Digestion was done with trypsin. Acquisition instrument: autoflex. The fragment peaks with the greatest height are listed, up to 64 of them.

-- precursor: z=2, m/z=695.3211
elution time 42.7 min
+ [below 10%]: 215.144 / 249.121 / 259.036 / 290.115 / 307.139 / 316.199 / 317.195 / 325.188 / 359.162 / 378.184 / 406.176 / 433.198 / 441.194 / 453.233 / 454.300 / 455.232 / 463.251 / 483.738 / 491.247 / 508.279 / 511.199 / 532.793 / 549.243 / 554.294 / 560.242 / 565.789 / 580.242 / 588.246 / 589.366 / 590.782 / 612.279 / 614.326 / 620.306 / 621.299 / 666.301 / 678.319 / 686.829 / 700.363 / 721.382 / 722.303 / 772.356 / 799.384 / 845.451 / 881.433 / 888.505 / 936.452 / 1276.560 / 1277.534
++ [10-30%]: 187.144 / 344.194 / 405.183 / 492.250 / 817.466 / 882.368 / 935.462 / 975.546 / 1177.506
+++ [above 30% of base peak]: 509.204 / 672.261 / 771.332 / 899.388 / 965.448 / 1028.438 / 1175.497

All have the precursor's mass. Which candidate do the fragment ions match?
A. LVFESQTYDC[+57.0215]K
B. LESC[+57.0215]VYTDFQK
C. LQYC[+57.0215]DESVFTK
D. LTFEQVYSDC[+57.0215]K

Choose D, LTFEQVYSDC[+57.0215]K.

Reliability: 0.99
Fragment annotation: 307.139 y2; 509.204 y4; 672.261 y5; 771.332 y6; 899.388 y7; 1028.438 y8; 1175.497 y9; 588.246 y9++; 1276.560 y10; 491.247 b4; 881.433 b7; 290.115 y2-NH3; 882.368 y7-NH3; 441.194 y7-H2O++; 344.194 b3-H2O; 700.363 b6-H2O; 187.144 a2; 463.251 a4; 249.121 int TF